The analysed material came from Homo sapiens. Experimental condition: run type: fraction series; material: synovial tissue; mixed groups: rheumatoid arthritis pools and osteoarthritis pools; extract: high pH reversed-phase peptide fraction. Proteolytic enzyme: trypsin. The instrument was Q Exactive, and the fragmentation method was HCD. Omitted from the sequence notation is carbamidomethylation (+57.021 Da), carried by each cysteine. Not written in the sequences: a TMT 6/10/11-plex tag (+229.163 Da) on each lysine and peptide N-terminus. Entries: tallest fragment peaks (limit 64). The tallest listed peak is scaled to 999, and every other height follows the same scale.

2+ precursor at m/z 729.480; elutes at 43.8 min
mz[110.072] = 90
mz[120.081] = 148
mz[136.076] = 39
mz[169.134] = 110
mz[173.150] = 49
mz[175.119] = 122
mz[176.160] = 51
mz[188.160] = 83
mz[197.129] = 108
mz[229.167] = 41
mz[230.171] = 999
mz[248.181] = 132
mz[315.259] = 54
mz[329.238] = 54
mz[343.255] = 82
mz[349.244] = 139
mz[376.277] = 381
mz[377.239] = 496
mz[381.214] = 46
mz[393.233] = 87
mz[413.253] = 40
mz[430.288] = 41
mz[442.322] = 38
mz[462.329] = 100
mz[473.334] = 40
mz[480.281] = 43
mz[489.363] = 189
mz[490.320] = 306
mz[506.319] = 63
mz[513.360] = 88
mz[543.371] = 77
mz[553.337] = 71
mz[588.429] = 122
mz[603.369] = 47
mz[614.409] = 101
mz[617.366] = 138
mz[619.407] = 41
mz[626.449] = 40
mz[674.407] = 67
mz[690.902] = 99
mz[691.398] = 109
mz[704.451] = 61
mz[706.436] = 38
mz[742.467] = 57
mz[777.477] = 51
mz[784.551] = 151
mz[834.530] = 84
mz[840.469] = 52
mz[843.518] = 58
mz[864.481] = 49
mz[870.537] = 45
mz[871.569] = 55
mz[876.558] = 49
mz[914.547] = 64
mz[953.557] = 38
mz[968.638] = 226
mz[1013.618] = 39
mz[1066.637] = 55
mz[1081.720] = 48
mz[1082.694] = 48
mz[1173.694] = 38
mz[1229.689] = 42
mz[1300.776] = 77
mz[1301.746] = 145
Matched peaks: 230.17: tag ion | 377.24: b1 | 376.28: y1 | 490.32: b2 | 968.64: y7 | 489.36: y2 | 784.55: y5 | 120.08: F immonium | 349.24: a1 | 588.43: y3 | 462.33: a2 | 674.41: b4 | 1082.69: b8 | 1081.72: y8 | 381.21: internal PSPV | 870.54: b6 | 480.28: internal PSPVV
Peptide call: FLPSPVVIK (prob. 99%)
Modifications: only the fixed ones
Elemental formula: C66[13C]8H122N12[15N]2O15
Backbone bonds with an ion: 6 of 8
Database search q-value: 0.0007
Species: Homo sapiens
Observed mass: 1456.945 Da
Probable co-eluting peptide: YLLSAVLTGHR/2 at m/z 729.94, with 175.12: y1 | 506.32: b2 | 619.41: b3 | 706.44: b4 | 777.48: b5 | 840.47: y8 | 953.56: y9 | 1066.64: y10